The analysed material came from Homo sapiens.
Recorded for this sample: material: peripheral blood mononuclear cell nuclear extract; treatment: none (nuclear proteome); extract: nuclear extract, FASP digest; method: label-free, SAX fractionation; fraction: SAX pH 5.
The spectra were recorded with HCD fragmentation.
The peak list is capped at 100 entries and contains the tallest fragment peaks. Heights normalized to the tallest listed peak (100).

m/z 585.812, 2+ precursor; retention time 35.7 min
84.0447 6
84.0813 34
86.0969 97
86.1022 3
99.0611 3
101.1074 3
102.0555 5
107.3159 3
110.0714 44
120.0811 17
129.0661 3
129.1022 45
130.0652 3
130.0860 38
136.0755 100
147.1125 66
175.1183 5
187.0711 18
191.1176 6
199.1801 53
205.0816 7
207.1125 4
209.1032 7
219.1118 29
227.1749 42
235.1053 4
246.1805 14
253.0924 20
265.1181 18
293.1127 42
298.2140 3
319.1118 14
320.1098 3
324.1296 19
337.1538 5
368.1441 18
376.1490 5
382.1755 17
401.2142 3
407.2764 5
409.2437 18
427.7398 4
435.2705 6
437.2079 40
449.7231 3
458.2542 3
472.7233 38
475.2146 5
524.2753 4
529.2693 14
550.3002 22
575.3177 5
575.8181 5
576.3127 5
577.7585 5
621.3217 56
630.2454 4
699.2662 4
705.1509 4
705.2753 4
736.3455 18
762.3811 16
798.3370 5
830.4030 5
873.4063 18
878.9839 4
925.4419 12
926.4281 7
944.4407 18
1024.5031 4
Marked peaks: 147.1125 [y1 +K]; 246.1805 [y2 +V]; 409.2437 [y3 +Y]; 524.2753 [y4 +D]; 621.3217 [y5 +P]; 736.3455 [y6 +D]; 873.4063 [y7 +H]; 437.2079 [y7^2+]; 944.4407 [y8 +A]; 472.7233 [y8^2+]; 529.2693 [y9^2+ +L]; 227.1749 [b2 +LL]; 298.2140 [b3 +A]; 435.2705 [b4 +H]; 550.3002 [b5 +D]; 762.3811 [b7 +PD]; 925.4419 [b8 +Y]; 1024.5031 [b9 +V]; 129.1022 [y1-H2O]; 130.0860 [y1-NH3]; 926.4281 [y8-H2O]; 199.1801 [a2]; 407.2764 [a4]; 209.1032 [int. AH]; 253.0924 [int. HD]; 324.1296 [int. AHD]; 376.1490 [int. PDY]; 475.2146 [int. PDYV]; 84.0813 [Imm-K-NH3]; 86.0969 [Imm-L/I]; 101.1074 [Imm-K]; 110.0714 [Imm-H]; 136.0755 [Imm-Y]
Candidates, best first:
1. LLAHDPDYVK: 99%
PTMs: none | Molecular formula: C54H83N13O16 | Monoisotopic mass: 1169.6081 Da | Bonds covered: 9 of 9 | Protein match: Sister chromatid cohesion protein PDS5 homolog B (PDS5B, Q9NTI5) | Position in protein: 998-1007 | Protein's organism: Homo sapiens | Residues whose order the peaks leave open: none